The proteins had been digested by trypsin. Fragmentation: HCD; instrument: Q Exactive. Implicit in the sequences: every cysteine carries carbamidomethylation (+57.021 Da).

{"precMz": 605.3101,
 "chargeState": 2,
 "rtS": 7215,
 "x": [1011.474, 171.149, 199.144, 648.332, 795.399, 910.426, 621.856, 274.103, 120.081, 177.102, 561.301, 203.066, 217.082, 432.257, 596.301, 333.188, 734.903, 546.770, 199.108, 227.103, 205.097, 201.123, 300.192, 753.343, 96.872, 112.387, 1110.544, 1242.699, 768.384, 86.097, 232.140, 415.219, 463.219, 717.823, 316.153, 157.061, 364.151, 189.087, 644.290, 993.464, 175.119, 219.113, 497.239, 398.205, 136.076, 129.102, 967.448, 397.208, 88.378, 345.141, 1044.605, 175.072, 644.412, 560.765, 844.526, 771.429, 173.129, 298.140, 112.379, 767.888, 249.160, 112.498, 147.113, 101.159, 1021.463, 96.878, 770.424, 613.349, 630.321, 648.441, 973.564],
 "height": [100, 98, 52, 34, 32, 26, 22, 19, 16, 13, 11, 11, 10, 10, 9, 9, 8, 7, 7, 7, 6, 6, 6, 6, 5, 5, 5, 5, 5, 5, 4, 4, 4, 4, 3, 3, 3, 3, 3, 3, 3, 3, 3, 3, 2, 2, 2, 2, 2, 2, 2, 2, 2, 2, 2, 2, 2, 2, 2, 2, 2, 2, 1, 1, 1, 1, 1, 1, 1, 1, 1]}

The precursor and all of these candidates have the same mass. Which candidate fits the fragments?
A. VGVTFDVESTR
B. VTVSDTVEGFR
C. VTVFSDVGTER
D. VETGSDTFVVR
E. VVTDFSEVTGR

Which one? E, VVTDFSEVTGR. b and y ion matches: 2 for A, 5 for B, 6 for C, 2 for D and 14 for E.

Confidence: almost certain, 99%
Peak annotations: y1 at 175.119, y2 at 232.140, y3 at 333.188, y4 at 432.257, y5 at 561.301, y6 at 648.332, y7 at 795.399, y7++ at 398.205, y8 at 910.426, y9 at 1011.474, y10 at 1110.544, b2 at 199.144, b3 at 300.192, b4 at 415.219, y6-H2O at 630.321, y6-NH3++ at 316.153, y9-H2O at 993.464, y9-H2O++ at 497.239, y10-H2O++ at 546.770, b4-H2O at 397.208, a2 at 171.149, precursor-H2O++ at 596.301, int VT-CO at 173.129, int TD-CO at 189.087, int VT at 201.123, int TD at 217.082, int TDF at 364.151, int VTDF at 463.219, F immonium at 120.081